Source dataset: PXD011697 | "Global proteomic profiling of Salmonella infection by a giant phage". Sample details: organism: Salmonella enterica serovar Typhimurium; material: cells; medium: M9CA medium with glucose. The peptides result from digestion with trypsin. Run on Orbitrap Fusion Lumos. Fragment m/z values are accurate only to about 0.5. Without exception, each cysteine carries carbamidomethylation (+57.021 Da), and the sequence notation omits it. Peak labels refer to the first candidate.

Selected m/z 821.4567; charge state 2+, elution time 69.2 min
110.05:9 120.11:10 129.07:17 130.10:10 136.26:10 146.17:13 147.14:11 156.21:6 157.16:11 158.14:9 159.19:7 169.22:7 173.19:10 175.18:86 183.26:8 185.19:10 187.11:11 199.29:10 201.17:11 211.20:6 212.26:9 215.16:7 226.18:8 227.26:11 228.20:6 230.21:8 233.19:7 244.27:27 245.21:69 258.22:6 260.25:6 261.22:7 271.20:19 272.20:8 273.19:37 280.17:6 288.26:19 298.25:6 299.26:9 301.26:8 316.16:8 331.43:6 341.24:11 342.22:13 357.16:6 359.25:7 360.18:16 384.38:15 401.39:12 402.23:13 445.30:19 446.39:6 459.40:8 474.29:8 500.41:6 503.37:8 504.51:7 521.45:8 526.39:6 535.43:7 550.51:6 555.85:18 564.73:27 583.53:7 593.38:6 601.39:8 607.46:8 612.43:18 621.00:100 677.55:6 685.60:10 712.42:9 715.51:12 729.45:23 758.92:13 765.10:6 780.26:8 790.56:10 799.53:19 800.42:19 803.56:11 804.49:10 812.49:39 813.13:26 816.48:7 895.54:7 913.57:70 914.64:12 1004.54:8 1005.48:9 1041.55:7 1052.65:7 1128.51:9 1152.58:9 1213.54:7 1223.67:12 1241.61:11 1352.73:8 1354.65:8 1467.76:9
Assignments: 175.18 (y(1) +R); 288.26 (y(2) +L); 401.39 (y(3) +L); 601.39 (y(5) +SI); 715.51 (y(6) +N); 816.48 (y(7) +T); 913.57 (y(8) +P); 535.43 (y(9)^2 +R); 621.00 (y(11)^2 +GN); 685.60 (y(12)^2 +E); 758.92 (y(13)^2 +F); 273.19 (b(2) +[Delta:H(2)C(2)]-VF); 402.23 (b(3) +E); 459.40 (b(4) +G); 729.45 (b(6) +NR); 1041.55 (b(9) +PTN); 1128.51 (b(10) +S); 1241.61 (b(11) +I); 1354.65 (b(12) +L); 1467.76 (b(13) +L); 157.16 (y(1)-H2O); 271.20 (y(2)-NH3); 799.53 (y(7)-NH3); 895.54 (y(8)-H2O); 1052.65 (y(9)-NH3); 526.39 (y(9)-H2O^2); 1352.73 (y(12)-NH3); 712.42 (b(6)-NH3); 1223.67 (b(11)-H2O); 245.21 (a(2)); 384.38 (y(3)-NH3 or b(3)-H2O); 812.49 (precursor-H2O^2); 120.11 (imm(F)); 914.64 (y(8) 13C)
Potential peptides:
1) [Delta:H(2)C(2)]-VFEGNRPTNSILLR (confidence 0.80)
2) something unlisted (confidence 0.20)
Neutral mass: 1640.899 Da